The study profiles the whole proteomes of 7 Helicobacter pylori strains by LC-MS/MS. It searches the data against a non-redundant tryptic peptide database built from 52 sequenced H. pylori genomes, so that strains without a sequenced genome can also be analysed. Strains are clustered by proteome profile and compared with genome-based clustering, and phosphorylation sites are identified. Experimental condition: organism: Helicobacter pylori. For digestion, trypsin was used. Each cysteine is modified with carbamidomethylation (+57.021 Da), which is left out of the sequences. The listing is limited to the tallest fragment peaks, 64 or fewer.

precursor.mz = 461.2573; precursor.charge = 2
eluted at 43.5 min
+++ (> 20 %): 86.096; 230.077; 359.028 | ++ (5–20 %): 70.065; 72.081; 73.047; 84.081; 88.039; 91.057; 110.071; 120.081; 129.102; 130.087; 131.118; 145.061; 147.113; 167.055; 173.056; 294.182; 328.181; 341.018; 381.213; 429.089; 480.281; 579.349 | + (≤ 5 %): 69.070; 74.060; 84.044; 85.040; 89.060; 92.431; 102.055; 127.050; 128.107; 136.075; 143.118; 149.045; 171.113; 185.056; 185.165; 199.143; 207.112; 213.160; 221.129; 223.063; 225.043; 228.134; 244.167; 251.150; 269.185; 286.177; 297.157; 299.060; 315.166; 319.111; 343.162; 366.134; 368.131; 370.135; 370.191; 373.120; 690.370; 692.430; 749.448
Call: DGGLVVSFK
Confidence in the match: very strong
PTMs: none
Molecular formula: C42H68N10O13
Error: +3.6 ppm
Backbone bonds with an ion: 7 of 8
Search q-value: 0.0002
Neutral mass: 920.500 Da
Order not fixed by the main ion series: D1-G2
Explained peaks:
72.081,imm. V
84.081,imm. K-17
86.096,imm. L/I
88.039,a1
120.081,imm. F
129.102,y1-18
130.087,y1-17
143.118,internal GL-28
145.061,a2
147.113,y1
171.113,internal GL
173.056,b2
185.165,internal LV-28
199.143,internal VV
213.160,internal LV
228.134,internal GGL
230.077,b3
286.177,internal VVS
294.182,y2
315.166,a4
343.162,b4
381.213,y3
480.281,y4
579.349,y5
692.430,y6
749.448,y7